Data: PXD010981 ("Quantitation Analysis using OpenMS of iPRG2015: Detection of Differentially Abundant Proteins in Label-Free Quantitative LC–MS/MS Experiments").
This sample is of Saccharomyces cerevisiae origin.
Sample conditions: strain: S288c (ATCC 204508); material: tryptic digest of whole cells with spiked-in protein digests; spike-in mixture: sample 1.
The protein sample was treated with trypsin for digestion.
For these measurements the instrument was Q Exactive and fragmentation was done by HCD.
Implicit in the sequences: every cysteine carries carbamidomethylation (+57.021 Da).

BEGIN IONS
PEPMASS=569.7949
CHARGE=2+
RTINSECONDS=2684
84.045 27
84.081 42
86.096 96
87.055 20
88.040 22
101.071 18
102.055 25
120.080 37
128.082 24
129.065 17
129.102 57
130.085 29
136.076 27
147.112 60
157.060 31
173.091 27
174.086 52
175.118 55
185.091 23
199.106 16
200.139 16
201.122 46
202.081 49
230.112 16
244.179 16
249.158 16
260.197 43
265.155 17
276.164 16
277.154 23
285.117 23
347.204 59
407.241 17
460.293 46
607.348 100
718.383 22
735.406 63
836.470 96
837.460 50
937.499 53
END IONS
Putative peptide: NSTTQFIATR (prob. 0.99)
Modifications: none; Molecular formula: C48H79N15O17; Calculated monoisotopic mass: 1137.5778 Da; Error: -2.3 ppm; Bond coverage: 8 of 9; From protein: Vacuolar protein sorting-associated protein 5 (VPS5, Q92331); Residues: 106-115; Taxon: Saccharomyces cerevisiae; Neutral mass: 1137.575 Da
Explained peaks: 175.118 (y1); 276.164 (y2); 347.204 (y3); 460.293 (y4); 607.348 (y5); 735.406 (y6); 836.470 (y7); 937.499 (y8); 202.081 (b2); 718.383 (y6-NH3); 285.117 (b3-H2O); 87.055 (a1); 174.086 (a2); 173.091 (int. AT); 230.112 (int. TQ); 84.045 (imm(Q-NH3)); 86.096 (imm(L/I)); 101.071 (imm(Q)); 120.080 (imm(F))